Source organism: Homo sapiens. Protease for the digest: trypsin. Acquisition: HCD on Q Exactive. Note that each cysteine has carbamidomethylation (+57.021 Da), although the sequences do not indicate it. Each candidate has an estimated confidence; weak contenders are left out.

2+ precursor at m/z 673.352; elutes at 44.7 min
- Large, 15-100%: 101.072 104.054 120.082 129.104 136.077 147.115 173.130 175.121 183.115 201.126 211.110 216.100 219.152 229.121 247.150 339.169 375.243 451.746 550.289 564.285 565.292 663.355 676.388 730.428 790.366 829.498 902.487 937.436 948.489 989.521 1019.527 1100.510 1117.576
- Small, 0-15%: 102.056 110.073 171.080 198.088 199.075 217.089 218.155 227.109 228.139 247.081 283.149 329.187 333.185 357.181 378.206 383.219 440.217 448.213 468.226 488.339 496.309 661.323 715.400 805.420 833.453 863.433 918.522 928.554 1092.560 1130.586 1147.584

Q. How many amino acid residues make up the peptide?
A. 12 residues long.

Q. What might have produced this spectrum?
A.
* EVQSPEGMISLR | 0.99

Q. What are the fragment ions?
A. 101.072: Imm-Q, 102.056: a1+, 104.054: Imm-M, 175.121: y1+, 201.126: a2+, 211.110: b2-H2O+, 229.121: b2+, 329.187: a3+, 339.169: b3-H2O+, 357.181: b3+, 375.243: y3+, 451.746: y8++, 550.289: y10-H2O++, 676.388: y6+, 902.487: y8+, 989.521: y9+, 1117.576: y10+

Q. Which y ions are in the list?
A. y1, y3, y6, y8, y9 and y10.

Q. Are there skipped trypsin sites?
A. Missed cleavages: none.

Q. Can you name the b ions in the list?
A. b2 and b3.

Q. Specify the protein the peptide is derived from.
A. Nucleolar protein 6 (NOL6, Q9H6R4), residues 808 to 819.